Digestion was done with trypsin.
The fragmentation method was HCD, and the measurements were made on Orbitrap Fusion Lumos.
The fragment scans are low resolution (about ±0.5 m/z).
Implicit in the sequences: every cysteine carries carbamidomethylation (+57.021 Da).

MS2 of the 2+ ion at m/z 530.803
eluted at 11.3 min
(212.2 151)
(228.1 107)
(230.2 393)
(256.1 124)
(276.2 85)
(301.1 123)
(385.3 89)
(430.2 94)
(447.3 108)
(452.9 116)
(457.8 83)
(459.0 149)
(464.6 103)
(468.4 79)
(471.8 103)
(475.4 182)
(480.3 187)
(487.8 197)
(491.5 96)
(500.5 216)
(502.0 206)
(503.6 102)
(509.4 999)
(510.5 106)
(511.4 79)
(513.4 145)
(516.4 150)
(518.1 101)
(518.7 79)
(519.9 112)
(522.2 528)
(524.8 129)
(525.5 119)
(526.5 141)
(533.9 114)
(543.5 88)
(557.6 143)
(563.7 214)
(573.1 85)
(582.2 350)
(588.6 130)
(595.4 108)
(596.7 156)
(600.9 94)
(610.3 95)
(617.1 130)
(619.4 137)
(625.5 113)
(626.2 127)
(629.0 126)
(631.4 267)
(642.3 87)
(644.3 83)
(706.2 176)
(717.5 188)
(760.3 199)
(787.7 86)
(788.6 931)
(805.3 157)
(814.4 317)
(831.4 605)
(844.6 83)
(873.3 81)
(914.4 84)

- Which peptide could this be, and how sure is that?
  TKAEIAK[Carbamyl]EK 90%

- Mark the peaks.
  212.2 b2-H2O
230.2 b2
276.2 y2
301.1 b3
430.2 b4
447.3 y3
480.3 y8++
518.1 y4
522.2 precursor-H2O++
631.4 y5
760.3 y6
814.4 y7-NH3
831.4 y7
914.4 b8